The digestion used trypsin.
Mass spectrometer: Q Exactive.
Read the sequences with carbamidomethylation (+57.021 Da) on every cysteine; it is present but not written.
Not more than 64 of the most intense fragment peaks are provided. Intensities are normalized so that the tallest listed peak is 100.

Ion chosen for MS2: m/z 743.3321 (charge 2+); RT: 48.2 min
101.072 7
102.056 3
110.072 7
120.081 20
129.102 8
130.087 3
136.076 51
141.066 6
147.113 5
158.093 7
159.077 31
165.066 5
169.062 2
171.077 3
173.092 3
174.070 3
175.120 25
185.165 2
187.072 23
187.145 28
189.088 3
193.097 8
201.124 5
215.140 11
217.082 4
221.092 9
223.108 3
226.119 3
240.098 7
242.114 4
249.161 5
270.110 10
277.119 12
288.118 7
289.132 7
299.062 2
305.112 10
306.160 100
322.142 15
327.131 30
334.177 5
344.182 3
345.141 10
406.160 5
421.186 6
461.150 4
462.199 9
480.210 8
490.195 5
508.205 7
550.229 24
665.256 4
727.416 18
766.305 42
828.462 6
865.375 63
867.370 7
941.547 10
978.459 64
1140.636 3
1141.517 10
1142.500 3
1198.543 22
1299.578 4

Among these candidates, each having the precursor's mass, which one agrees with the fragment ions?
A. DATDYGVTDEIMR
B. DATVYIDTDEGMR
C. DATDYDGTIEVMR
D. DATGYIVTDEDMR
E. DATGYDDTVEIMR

D, i.e. DATGYIVTDEDMR.

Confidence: very strong
Fragment ions: imm E 102.06 | imm Y 136.08 | y1-17 158.09 | a2 159.08 | b2-18 169.06 | internal AT 173.09 | y1 175.12 | b2 187.07 | internal TD-28 189.09 | internal GY-28 193.10 | internal VT 201.12 | internal TD 217.08 | internal GY 221.09 | b3-18 270.11 | b3 288.12 | y2-17 289.13 | y2 306.16 | internal TGY 322.14 | b4-18 327.13 | internal GYI 334.18 | b4 345.14 | y3 421.19 | internal TDED 461.15 | a5 480.21 | b5-18 490.20 | b5 508.21 | y4 550.23 | y5 665.26 | y6 766.31 | y7 865.38 | y8 978.46 | y9 1141.52 | y10 1198.54 | y11 1299.58